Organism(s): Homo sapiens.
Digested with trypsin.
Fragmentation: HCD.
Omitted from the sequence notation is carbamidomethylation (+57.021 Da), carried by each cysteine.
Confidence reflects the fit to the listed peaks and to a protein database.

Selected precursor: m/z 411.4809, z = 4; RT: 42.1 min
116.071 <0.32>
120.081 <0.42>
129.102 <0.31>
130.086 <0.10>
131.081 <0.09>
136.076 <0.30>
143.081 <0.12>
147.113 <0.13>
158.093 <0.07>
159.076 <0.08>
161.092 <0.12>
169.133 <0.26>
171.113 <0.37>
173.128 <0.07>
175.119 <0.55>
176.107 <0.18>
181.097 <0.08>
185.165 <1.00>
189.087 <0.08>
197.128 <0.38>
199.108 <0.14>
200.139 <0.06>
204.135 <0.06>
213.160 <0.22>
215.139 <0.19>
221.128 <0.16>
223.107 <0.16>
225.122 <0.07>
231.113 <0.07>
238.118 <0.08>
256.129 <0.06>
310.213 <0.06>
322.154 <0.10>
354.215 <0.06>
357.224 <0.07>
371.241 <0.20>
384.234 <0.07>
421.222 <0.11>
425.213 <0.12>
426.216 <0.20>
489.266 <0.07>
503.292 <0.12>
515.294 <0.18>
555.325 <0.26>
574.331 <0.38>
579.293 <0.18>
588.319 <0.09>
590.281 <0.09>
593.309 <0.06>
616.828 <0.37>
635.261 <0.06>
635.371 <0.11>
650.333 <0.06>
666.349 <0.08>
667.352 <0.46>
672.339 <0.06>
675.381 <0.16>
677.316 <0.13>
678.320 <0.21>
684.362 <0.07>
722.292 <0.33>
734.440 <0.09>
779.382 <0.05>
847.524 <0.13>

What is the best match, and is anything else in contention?
LVPTGPTHREPSPVR
Estimated confidence: confident
Runners-up: none

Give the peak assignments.
a2	185.165
y1	175.119
y12(2+)	667.352
y11(2+)	616.828
y5	555.325
b2	213.160
y3	371.241
y4-NH3(2+)	221.128
y10(2+)	588.319
internal-PTG-H2O	238.118
y1-NH3	158.093
y8(2+)	489.266
y6	684.362
b3	310.213
internal-PTG	256.129
y3-NH3	354.215

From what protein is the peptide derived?
Palmitoyltransferase ZDHHC5 (ZDHHC5, Q9C0B5), residues 518 to 532.

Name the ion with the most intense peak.
The ion at m/z 185.165 is a2, corresponding to the first 2 residues (LV), charge 1+, minus CO.

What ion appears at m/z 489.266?
m/z 489.266, ion y8(2+), the last 8 residues (HREPSPVR), charge 2+.